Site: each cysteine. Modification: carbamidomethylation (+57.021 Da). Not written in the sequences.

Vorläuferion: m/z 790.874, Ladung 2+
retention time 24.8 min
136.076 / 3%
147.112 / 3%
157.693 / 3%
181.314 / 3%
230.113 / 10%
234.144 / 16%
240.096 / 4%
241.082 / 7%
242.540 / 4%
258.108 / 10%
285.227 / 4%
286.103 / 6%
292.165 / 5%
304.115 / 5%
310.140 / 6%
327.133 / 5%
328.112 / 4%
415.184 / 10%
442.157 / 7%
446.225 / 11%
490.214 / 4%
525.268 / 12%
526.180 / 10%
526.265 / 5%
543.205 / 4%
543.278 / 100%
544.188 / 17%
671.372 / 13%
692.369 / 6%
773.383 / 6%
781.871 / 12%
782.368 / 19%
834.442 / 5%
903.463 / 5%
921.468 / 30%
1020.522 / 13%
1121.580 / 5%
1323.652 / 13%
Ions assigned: Y immonium 136.076, y1 147.112, a2 230.113, y2 234.144, b2-H2O 240.096, b2-NH3 241.082, b2 258.108, internal SDT-H2O 286.103, internal YK 292.165, internal SDT 304.115, internal PPD 310.140, b3-H2O 327.133, b3-NH3 328.112, b4-H2O 442.157, y4 446.225, y5-H2O 525.268, b5-H2O 543.205, y5 543.278, b5-NH3 544.188, y6 671.372, parent-H2O++ 781.871, parent-NH3++ 782.368, y7 834.442, y8-H2O 903.463, y8 921.468, y9 1020.522, y10 1121.580, y12 1323.652
Interpretation: QESDTVSYKPPDSK
Assignment confidence: 99%
Molecular formula: C67H105N17O27 | Theoretical neutral mass: 1579.7366 Da | Bonds covered: 10 of 13 | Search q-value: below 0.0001 | From protein: Testis-expressed protein 2 (TEX2, Q8IWB9) | Position in protein: 228-241 | Protein's organism: Homo sapiens | Order not fixed by the main ion series: Q1-E2, S3-D4, P11-D12

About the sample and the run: Derived from Homo sapiens. Proteolysis was carried out with trypsin. The mass spectrometer used for acquisition was Orbitrap Fusion Lumos.